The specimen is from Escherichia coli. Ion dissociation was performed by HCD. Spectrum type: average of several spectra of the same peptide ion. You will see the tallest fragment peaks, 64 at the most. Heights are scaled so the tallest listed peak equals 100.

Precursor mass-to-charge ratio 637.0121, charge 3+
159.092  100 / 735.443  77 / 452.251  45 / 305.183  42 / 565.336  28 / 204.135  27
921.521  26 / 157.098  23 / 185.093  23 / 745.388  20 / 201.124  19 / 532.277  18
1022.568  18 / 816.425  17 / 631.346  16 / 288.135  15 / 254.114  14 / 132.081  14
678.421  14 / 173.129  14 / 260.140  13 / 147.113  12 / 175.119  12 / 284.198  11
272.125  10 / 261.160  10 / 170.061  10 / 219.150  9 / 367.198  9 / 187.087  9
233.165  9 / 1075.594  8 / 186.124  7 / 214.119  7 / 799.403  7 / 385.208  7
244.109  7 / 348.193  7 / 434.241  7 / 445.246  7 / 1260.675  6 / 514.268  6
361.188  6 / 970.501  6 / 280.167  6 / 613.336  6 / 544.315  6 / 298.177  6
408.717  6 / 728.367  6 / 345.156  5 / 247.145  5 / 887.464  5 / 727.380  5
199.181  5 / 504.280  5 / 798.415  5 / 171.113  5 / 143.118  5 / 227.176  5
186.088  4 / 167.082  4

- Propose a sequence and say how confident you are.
  SPSLFVNAATWGLLFTGK
Reliability: 99%
Also possible: n/a

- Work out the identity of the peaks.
  y1 147.113, y2 204.135, y3 305.183, y4 452.251, y5 565.336, y6 678.421, y7 735.443, y8 921.521, y9 1022.568, b2 185.093, b3 272.125, b4 385.208, b5 532.277, b6 631.346, b7 745.388, b8 816.425, b9 887.464, y2-H2O 186.124, y4-H2O 434.241, y10-H2O 1075.594, y12-H2O 1260.675, b2-H2O 167.082, b3-H2O 254.114, b4-H2O 367.198, b5-H2O 514.268, b6-H2O 613.336, b7-H2O 727.380, b7-NH3 728.367, b8-H2O 798.415, b8-NH3 799.403, b10-H2O 970.501, a2 157.098, a5 504.280, int(GL-CO) 143.118, int(GL) 171.113, int(SL-CO) 173.129, int(NA) 186.088, int(LL-CO) 199.181, int(SL) 201.124, int(VN) 214.119, int(FV-CO) 219.150, int(LL) 227.176, int(LF-CO) 233.165, int(WG) 244.109, int(FV) 247.145, int(TW-CO) 260.140, int(LF) 261.160, int(PSL-H2O) 280.167, int(GLL) 284.198, int(TW) 288.135, int(PSL) 298.177, int(TWG) 345.156, int(SLF) 348.193, int(FVN) 361.188, int(PSLF) 445.246, int(PSLFV) 544.315, imm(W) 159.092

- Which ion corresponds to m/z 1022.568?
  The signal at m/z 1022.568 is annotated y9: the last 9 residues (TWGLLFTGK), charge 1+.

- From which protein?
  Bifunctional protein PutA (putA, P09546), residues 201 to 218.

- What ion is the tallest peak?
  Ion: imm(W). m/z: 159.092. Corresponds to the immonium ion of tryptophan.